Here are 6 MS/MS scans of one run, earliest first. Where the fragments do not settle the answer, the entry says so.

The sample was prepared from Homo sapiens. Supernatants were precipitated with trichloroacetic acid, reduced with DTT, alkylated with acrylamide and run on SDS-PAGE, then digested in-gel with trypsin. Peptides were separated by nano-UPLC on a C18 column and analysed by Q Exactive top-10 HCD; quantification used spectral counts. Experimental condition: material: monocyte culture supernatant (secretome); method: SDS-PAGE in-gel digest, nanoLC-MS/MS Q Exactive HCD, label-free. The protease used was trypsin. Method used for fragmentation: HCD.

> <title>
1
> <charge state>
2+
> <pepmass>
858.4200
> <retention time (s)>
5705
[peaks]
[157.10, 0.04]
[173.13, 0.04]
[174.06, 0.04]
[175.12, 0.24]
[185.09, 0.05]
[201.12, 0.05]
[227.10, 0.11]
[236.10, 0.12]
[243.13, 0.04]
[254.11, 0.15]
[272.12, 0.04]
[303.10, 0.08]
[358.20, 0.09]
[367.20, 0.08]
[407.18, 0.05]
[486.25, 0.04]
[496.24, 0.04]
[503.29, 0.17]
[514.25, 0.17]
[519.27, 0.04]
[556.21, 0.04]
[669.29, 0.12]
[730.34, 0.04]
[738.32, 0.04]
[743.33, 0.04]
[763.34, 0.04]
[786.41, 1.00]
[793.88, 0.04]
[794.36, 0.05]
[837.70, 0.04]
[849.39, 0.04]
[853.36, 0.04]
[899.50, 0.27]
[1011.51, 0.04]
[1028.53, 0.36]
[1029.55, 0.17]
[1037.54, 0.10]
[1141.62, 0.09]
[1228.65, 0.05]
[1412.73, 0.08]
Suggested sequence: [+43.0058]-MEPSSLELPADTVQR (0.99)
Peaks accounted for:
  786.41 y(7)+
  1028.53 y(9)+
  899.50 y(8)+
  175.12 y(1)+
  503.29 y(4)+
  514.25 int PSSLE
  254.11 int PSS-H2O
  227.10 int EP
  1141.62 y(10)+
  1412.73 y(13)+
  185.09 int PS
  201.12 int SL
  1228.65 y(11)+
  272.12 int PSS
  173.13 int SL-CO
  157.10 int PS-CO
  243.13 int LE
  1011.51 y(9)-NH3+

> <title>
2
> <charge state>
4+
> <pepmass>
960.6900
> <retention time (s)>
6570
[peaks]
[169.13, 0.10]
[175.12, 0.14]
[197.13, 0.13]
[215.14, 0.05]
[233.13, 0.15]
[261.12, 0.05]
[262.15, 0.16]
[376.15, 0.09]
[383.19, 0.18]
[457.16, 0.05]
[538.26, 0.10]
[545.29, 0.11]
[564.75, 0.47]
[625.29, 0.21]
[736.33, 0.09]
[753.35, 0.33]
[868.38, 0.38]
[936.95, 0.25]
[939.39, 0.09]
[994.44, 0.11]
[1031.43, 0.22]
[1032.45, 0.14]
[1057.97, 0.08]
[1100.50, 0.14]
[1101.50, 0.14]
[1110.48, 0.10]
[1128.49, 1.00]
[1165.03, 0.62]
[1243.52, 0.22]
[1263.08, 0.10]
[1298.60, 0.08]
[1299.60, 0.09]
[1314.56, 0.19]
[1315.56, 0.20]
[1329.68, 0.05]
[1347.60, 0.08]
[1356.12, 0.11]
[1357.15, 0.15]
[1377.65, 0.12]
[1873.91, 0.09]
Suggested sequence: ITAAQALAHAYFAQYHDPDDEPVADPYDQSFESR with an M+1 precursor (0.90)
Peaks accounted for:
  1128.49 y(9)+
  1165.03 b(21)++
  564.75 y(9)++
  868.38 y(7)+
  753.35 y(6)+
  936.95 b(17)++
  1031.43 y(8)+
  1243.52 y(10)+
  625.29 y(5)+
  1315.56 y(11)+ isotope
  1314.56 y(11)+
  383.19 int PVAD
  262.15 y(2)+
  1100.50 b(20)++
  175.12 y(1)+
  197.13 b(2)-H2O+
  1356.12 b(25)++
  538.26 y(4)+
  1110.48 y(9)-H2O+
  1263.08 b(23)++
  376.15 int DPY
  736.33 y(6)-NH3+
  1298.60 b(24)++
  1347.60 b(25)-NH3++
  457.16 int PDDE
  215.14 b(2)+
  1329.68 b(13)+
  261.12 y(4)-NH3++

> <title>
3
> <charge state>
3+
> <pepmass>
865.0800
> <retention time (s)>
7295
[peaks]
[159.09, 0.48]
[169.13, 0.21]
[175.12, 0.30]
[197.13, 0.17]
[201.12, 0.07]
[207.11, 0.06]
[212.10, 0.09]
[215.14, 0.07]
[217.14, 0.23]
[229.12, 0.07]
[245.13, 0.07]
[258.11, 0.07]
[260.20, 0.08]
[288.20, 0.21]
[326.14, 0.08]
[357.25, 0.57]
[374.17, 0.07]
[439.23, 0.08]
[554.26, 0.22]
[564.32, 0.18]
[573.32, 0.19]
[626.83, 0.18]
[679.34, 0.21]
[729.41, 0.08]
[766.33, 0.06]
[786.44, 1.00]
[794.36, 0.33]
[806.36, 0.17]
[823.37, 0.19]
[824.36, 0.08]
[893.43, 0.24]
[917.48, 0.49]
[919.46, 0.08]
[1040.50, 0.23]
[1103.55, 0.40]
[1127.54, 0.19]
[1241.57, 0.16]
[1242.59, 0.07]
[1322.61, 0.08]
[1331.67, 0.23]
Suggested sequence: LMEQYGTPN[+0.9840]NIDIWMGGVSEPLK (0.45); LMEQYGTPNN[+0.9840]IDIWMGGVSEPLK (0.40); LMEQ[+0.9840]YGTPNNIDIWMGGVSEPLK (0.05)
The doubt is over which residue is modified.
Peaks accounted for (top candidate):
  786.44 y(8)+
  357.25 y(3)+
  917.48 y(9)+
  159.09 imm W
  1103.55 y(10)+
  217.14 a(2)+
  1331.67 y(12)+
  573.32 y(5)+
  823.37 b(7)+
  729.41 y(7)+
  260.20 y(2)+
  201.12 int ID-CO
  258.11 int EQ
  245.13 b(2)+
  374.17 b(3)+
  229.12 int ID

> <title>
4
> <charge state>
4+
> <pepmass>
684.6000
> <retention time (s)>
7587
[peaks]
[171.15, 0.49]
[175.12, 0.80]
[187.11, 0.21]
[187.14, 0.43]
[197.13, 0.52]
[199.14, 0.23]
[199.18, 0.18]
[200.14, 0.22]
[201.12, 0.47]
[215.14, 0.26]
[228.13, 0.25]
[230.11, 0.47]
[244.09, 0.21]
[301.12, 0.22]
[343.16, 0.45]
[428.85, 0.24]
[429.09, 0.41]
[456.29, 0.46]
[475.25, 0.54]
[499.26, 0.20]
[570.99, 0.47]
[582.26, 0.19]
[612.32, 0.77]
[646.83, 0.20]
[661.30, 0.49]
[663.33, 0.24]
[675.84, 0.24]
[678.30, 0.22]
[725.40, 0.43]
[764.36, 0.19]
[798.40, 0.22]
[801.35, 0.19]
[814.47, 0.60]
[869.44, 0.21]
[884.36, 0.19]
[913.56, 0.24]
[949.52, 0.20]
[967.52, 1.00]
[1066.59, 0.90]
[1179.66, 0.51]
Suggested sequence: VVQGDIGEAN[+0.9840]EDVTQIVEILHSGPSK (0.55); VVQGDIGEANEDVTQ[+0.9840]IVEILHSGPSK (0.20); VVQGDIGEANEDVTQIVEILHSGPSK with an M+1 precursor (0.15)
Peaks accounted for (top candidate):
  967.52 y(9)+
  1066.59 y(10)+
  612.32 y(6)+
  475.25 y(5)+
  1179.66 y(11)+
  171.15 a(2)+
  343.16 int GDIG
  725.40 y(7)+
  199.14 b(2)+
  301.12 int QGD
  798.40 b(8)+
  869.44 b(9)+
  949.52 y(9)-H2O+
  499.26 b(5)+

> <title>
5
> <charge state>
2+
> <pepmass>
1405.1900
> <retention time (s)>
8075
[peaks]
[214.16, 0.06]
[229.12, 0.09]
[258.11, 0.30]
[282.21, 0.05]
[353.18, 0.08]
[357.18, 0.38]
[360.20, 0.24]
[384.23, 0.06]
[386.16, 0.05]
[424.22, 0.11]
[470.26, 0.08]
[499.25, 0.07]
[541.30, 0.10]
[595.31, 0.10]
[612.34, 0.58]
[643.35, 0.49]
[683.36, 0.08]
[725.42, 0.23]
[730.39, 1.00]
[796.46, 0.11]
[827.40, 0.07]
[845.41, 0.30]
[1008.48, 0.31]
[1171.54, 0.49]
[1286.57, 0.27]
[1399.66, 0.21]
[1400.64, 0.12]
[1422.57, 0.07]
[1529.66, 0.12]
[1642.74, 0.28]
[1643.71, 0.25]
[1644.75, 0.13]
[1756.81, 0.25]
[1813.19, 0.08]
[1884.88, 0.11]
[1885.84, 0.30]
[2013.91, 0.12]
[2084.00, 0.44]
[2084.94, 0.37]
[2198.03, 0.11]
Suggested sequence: VEQIAAIAQELN[+0.9840]ELDYYDSPSVNAR (0.90)
Peaks accounted for:
  730.39 y(7)+
  612.34 b(6)+
  1171.54 y(10)+
  643.35 y(6)+
  357.18 b(3)+
  2084.94 y(18)+
  1008.48 y(9)+
  1885.84 y(16)+
  258.11 int EQ
  845.41 y(8)+
  1286.57 y(11)+
  1643.71 y(14)+
  1756.81 y(15)+
  360.20 y(3)+
  725.42 b(7)+
  1399.66 y(12)+
  2013.91 y(17)+
  2198.03 y(19)+
  796.46 b(8)+
  595.31 b(6)-NH3+
  541.30 b(5)+
  229.12 b(2)+
  470.26 b(4)+
  827.40 y(8)-H2O+
  384.23 int QIAA

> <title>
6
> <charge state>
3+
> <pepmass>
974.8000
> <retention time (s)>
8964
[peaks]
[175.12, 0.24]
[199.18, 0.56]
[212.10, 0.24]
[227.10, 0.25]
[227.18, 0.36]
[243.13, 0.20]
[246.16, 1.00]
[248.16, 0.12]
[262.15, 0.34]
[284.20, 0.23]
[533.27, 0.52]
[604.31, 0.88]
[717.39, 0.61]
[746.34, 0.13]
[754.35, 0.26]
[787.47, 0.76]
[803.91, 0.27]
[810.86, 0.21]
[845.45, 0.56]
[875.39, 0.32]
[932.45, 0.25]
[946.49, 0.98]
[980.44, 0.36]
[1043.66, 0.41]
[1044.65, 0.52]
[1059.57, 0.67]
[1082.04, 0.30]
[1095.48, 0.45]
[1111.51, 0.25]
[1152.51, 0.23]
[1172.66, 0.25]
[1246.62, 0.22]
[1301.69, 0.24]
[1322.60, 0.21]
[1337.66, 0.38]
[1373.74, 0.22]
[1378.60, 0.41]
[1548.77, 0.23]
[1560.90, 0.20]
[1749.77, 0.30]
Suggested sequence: SFSERFPEDGPELEEILTQLATADAR with an M+1 precursor (0.90)
Peaks accounted for:
  246.16 y(2)+
  946.49 y(9)+
  604.31 y(6)+
  1059.57 y(10)+
  717.39 y(7)+
  199.18 int IL-CO
  845.45 y(8)+
  533.27 y(5)+
  1095.48 b(9)+
  1378.60 b(12)+
  980.44 b(8)+
  227.18 int IL
  875.39 b(15)++
  1749.77 b(15)+
  754.35 b(6)+
  1172.66 y(11)+
  227.10 int PE
  1301.69 y(12)+
  175.12 y(1)+
  1152.51 b(10)+
  810.86 b(14)++
  243.13 int EL
  746.34 b(13)++